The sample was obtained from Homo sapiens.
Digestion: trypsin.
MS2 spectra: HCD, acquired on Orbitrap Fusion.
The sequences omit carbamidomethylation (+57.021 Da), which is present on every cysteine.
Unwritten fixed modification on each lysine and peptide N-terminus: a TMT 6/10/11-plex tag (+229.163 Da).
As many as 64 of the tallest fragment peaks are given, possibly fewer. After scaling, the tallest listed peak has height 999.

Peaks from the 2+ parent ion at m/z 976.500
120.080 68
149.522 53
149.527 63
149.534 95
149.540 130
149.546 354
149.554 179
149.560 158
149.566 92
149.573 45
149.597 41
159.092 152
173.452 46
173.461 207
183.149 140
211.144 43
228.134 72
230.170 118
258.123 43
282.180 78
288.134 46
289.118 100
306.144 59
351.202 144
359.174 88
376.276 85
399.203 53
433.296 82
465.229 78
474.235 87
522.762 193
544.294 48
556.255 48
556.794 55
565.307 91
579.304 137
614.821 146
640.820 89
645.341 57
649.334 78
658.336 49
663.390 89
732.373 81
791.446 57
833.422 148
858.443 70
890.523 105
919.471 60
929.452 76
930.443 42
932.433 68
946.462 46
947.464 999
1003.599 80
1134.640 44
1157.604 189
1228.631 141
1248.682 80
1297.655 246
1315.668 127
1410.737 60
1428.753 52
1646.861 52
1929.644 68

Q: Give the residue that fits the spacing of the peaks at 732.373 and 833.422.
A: The gap amounts to 101.049; the matching residue is threonine (T) at residue mass 101.048.

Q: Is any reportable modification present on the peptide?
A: No modification to report.

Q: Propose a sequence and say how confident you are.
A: GQETSTNPIASIFAWT
P(correct): 99%

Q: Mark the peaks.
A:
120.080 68 immonium F
149.522 53 n/a
149.527 63 n/a
149.534 95 n/a
149.540 130 n/a
149.546 354 n/a
149.554 179 n/a
149.560 158 n/a
149.566 92 n/a
149.573 45 n/a
149.597 41 n/a
159.092 152 immonium W
173.452 46 n/a
173.461 207 n/a
183.149 140 n/a
211.144 43 n/a
228.134 72 n/a
230.170 118 whole tag
258.123 43 n/a
282.180 78 int. PIA
288.134 46 y2-H2O
289.118 100 n/a
306.144 59 y2
351.202 144 n/a
359.174 88 y3-H2O
376.276 85 n/a
399.203 53 n/a
433.296 82 n/a
465.229 78 n/a
474.235 87 n/a
522.762 193 n/a
544.294 48 b3
556.255 48 n/a
556.794 55 n/a
565.307 91 n/a
579.304 137 n/a
614.821 146 n/a
640.820 89 n/a
645.341 57 b4
649.334 78 n/a
658.336 49 n/a
663.390 89 n/a
732.373 81 b5
791.446 57 n/a
833.422 148 b6
858.443 70 n/a
890.523 105 n/a
919.471 60 a7
929.452 76 b7-H2O
930.443 42 b7-NH3
932.433 68 n/a
946.462 46 n/a
947.464 999 b7
1003.599 80 n/a
1134.640 44 n/a
1157.604 189 b9
1228.631 141 b10
1248.682 80 n/a
1297.655 246 b11-H2O
1315.668 127 b11
1410.737 60 b12-H2O
1428.753 52 b12
1646.861 52 b14
1929.644 68 n/a

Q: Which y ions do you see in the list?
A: y2.

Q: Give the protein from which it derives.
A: Isocitrate dehydrogenase [NADP] cytoplasmic (IDH1, O75874), residues 322 to 337.

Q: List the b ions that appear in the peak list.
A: b3, b4, b5, b6, b7, b9, b10, b11, b12 and b14.

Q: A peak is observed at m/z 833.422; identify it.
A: The peak at m/z 833.422 is assigned to b6, which represents the first 6 residues (GQETST), charge 1+.